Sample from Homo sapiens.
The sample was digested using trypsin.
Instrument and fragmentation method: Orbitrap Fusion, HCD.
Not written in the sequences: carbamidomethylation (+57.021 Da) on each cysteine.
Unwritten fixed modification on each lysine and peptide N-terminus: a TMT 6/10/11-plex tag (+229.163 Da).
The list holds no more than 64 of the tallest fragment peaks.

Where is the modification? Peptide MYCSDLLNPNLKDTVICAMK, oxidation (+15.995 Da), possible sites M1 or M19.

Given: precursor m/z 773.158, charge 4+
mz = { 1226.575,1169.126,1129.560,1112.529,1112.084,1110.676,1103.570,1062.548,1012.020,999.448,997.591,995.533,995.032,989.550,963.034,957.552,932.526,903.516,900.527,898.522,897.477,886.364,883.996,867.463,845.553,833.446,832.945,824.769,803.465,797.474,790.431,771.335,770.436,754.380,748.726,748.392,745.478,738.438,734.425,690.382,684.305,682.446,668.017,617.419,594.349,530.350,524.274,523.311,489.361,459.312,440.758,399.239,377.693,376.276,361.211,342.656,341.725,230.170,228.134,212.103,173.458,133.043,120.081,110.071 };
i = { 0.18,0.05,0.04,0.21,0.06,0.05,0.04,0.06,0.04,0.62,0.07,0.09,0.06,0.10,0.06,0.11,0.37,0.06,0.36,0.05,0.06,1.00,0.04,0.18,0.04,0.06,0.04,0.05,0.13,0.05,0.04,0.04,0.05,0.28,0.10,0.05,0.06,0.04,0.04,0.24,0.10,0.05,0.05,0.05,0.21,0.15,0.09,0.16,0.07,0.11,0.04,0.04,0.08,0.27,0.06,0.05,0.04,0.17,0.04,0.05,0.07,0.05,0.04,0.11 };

Localization to M19 is in line with b5 at 886.364, y12 2+ at 932.526 and b6 at 999.448; localization to M1 is not. The modification is on M19: MYCSDLLNPNLKDTVICAM[Oxidation]K.

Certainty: very strong
Ions assigned: {"376.276": "y1", "523.311": "y2", "594.349": "y3", "754.380": "y4", "377.693": "y4 2+", "867.463": "y5", "770.436": "y9 2+", "883.996": "y11 2+", "932.526": "y12 2+", "989.550": "y13 2+", "361.211": "b1", "524.274": "b2", "684.305": "b3", "771.335": "b4", "886.364": "b5", "999.448": "b6", "1112.529": "b7", "1226.575": "b8", "1012.020": "b13 2+", "1062.548": "b14 2+", "1112.084": "b15 2+", "459.312": "y2-CH4SO", "530.350": "y3-CH4SO", "690.382": "y4-CH4SO", "803.465": "y5-CH4SO", "738.438": "y9-CH4SO 2+", "900.527": "y12-CH4SO 2+", "957.552": "y13-CH4SO 2+", "1103.570": "b15-NH3 2+", "212.103": "int(NP)", "228.134": "int(LN)", "682.446": "int(PNLK)", "797.474": "int(PNLKD)", "898.522": "int(PNLKDT)", "133.043": "immonium C(cam)", "230.170": "intact tag"}